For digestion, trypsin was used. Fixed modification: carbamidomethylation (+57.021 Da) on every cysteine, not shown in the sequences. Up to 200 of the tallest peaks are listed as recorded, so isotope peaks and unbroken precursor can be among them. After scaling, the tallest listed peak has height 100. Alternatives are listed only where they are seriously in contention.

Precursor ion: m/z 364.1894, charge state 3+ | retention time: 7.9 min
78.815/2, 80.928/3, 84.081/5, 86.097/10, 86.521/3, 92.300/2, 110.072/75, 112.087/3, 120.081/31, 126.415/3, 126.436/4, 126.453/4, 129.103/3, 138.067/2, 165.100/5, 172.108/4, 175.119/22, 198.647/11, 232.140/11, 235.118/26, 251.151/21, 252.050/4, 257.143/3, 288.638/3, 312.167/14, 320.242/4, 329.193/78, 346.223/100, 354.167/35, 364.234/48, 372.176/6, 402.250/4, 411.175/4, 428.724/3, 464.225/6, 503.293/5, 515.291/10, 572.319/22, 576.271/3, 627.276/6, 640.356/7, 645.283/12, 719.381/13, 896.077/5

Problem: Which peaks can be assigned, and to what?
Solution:
329.193,y3
110.072,imm. H
354.167,b3-H2O
120.081,imm. F
235.118,b2
572.319,y6
175.119,y1
312.167,y3-NH3
719.381,y7
645.283,b6-H2O
232.140,y2
515.291,y5
372.176,b3
165.100,y3^2
576.271,b5
428.724,y8^2
112.087,imm. R-NH3
288.638,b5^2

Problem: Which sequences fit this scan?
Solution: HPHFGSVPGR
Conf.: confident
Runners-up: -